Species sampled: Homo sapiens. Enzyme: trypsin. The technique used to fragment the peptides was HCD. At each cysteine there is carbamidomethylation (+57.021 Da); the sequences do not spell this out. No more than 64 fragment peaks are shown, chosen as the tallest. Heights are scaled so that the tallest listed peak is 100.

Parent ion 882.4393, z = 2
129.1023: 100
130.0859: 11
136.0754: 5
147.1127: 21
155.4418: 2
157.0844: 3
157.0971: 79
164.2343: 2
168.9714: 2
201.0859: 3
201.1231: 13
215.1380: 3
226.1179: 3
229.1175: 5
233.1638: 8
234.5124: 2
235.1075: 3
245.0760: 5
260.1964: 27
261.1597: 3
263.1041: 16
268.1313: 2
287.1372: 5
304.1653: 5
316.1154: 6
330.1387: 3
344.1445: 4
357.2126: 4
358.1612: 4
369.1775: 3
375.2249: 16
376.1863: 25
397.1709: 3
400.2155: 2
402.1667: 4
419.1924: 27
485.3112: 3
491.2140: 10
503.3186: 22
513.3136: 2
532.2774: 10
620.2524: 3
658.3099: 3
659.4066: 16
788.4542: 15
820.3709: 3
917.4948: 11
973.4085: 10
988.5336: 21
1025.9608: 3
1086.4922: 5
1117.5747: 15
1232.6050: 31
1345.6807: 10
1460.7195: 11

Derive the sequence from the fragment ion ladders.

Precursor m/z = 882.4393, charge = 2+, neutral mass = 1762.864 Da.

Here is the y series, read from the C-terminus and starting from water plus a proton (19.018):
y1 147.1127: +128.0949 = K
y2 260.1964: +113.0837 = L/I
y3 375.2249: +115.0285 = D
y4 503.3186: +128.0937 = K
y? 659.4066: +156.0880 = a gap that could be R, or G + V
y? 788.4542: +129.0476 = E
y? 917.4948: +129.0406 = E
y? 988.5336: +71.0388 = A
y? 1117.5747: +129.0411 = E
y? 1232.6050: +115.0303 = D
y? 1345.6807: +113.0757 = L/I
y? 1460.7195: +115.0388 = D
What is left from the last y ion to MH+: 303.15 = a gap that could be F + R, or M(+15.99) + R

b ions: N-terminus first, starting mass one proton (1.007):
b? 157.0971: +156.0898 = a gap that could be R, or G + V
b? 304.1653: +147.0682 = F
b? 419.1924: +115.0271 = D
b? 532.2774: +113.0850 = L/I

Sequence with mass gaps: [156.0898 Da]FDLDEAEE[156.0880 Da]KDLK. I and L are not distinguished.

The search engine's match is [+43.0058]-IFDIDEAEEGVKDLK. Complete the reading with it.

- [+43.0058]-I: calculated 156.090, observed 156.0898
- GV: calculated 156.090, observed 156.0880
Its calculated mass is 1762.863 Da, and the precursor gives 1762.864.

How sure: firm
Peak labels: {"129.1023": "a1", "157.0971": "b1", "1232.6050": "y11", "260.1964": "y2", "419.1924": "b3", "376.1863": "int(FDI)", "503.3186": "y4", "988.5336": "y9", "147.1127": "y1", "659.4066": "y6", "263.1041": "int(FD)", "375.2249": "y3", "788.4542": "y7", "1117.5747": "y10", "201.1231": "int(DI-CO)", "917.4948": "y8", "130.0859": "y1-NH3", "1460.7195": "y13", "491.2140": "int(FDID)", "1345.6807": "y12", "532.2774": "b4", "316.1154": "int(DEA)", "229.1175": "int(DI)", "245.0760": "int(DE)", "304.1653": "b2", "358.1612": "int(IDE)", "357.2126": "y3-H2O", "344.1445": "int(DID)", "201.0859": "int(EA)", "235.1075": "int(FD-CO)", "485.3112": "y4-H2O"}